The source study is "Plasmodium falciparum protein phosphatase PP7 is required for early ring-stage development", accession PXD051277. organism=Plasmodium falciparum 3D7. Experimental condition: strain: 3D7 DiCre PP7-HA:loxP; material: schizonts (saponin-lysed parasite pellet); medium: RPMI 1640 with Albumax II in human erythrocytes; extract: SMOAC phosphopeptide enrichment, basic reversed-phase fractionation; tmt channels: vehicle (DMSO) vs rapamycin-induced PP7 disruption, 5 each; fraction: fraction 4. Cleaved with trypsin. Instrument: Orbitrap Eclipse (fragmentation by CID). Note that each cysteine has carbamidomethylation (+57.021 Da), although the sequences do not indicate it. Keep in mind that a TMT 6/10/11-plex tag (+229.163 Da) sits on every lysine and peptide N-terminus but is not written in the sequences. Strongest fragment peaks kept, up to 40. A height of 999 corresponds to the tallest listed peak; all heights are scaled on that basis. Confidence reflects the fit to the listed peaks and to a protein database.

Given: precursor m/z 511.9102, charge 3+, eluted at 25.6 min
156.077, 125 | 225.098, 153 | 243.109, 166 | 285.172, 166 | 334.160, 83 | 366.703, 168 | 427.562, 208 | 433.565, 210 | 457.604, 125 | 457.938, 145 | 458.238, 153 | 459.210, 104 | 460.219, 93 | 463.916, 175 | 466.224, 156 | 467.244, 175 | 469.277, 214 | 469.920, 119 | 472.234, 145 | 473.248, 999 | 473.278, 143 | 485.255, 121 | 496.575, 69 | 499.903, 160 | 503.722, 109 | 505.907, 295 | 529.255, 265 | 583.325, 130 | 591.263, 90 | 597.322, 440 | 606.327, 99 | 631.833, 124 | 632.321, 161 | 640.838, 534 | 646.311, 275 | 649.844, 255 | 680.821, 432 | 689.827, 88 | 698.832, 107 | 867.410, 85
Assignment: RNS[Phospho]YINPHSH
ID confidence: firm
Mass error: -0.0 ppm; Backbone bonds with an ion: 5 of 9; Source protein: Pv-fam-g protein (PF3D7_1455300, Q8IKS5); Peptide ends: one end was not made by the enzyme; Stretches of unproven order: R1-S3, Y4-I5, P7-H8
Explained peaks: 156.077 y1, 243.109 y2, 591.263 y5, 867.410 y7, 334.160 b3++, 472.234 b5++, 529.255 b6++, 646.311 b8++, 689.827 b9++, 225.098 y2-H2O, 459.210 y4-H2O, 285.172 b3-H3PO4++, 366.703 b4-H3PO4++, 597.322 b8-H3PO4++, 640.838 b9-H3PO4++, 680.821 b9-H2O++, 505.907 p-H2O+++